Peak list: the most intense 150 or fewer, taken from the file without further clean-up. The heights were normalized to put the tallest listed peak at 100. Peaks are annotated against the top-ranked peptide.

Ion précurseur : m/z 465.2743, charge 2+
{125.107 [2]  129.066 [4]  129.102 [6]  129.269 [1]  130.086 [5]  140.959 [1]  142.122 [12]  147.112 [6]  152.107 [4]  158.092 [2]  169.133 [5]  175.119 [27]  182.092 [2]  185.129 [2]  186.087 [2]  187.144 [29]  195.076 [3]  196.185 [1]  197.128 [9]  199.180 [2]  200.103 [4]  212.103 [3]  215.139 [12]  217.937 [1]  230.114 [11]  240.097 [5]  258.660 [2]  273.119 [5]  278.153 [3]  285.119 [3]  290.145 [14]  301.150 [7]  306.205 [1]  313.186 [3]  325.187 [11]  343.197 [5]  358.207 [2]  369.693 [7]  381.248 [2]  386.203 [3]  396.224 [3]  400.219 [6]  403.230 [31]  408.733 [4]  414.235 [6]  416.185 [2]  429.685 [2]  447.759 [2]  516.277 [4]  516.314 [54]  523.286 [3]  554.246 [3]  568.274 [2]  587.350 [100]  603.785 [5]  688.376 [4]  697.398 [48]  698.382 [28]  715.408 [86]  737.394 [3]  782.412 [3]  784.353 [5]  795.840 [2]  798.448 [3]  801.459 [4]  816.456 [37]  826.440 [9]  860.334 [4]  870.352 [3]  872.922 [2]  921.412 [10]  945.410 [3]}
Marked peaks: y1 +R at 175.119, y2 +D at 290.145, y3 +I at 403.230, y4 +L at 516.314, y4^2 at 258.660, y5 +A at 587.350, y6 +Q at 715.408, y6^2 at 358.207, y7 +T at 816.456, y7^2 at 408.733, b2 +LT at 215.139, b3 +Q at 343.197, b4 +A at 414.235, y1-NH3 at 158.092, y2-NH3 at 273.119, y3-NH3 at 386.203, y6-H2O at 697.398, y6-NH3 at 698.382, y7-H2O at 798.448, y7-NH3^2 at 400.219, b2-H2O at 197.128, b3-H2O at 325.187, b4-H2O at 396.224, a2 at 187.144, AL internal at 185.129, QA internal at 200.103, TQ-H2O internal at 212.103, TQ internal at 230.114, TQA internal at 301.150, QAL internal at 313.186
First choice: LTQALIDR
Confidence: 99%
Mods: none; Error: -0.1 ppm; Bonds covered: 7 of 7; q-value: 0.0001; From protein: Alanine dehydrogenase 2 (ald2, Q931P7); Location: 102-109; Order taken from the database: none

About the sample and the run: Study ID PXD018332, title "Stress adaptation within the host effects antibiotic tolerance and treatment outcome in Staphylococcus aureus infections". Sample from Staphylococcus aureus. Insoluble protein fraction digested with trypsin by microwave-assisted digestion (60°C, 30 min), dried, dissolved in 0.1% formic acid; nanoAcquity UPLC coupled to Q Exactive, HCD fragmentation. Sample conditions: extract: insoluble protein fraction, trypsin digest. Digestion of the proteins employed trypsin. Instrument | Q Exactive.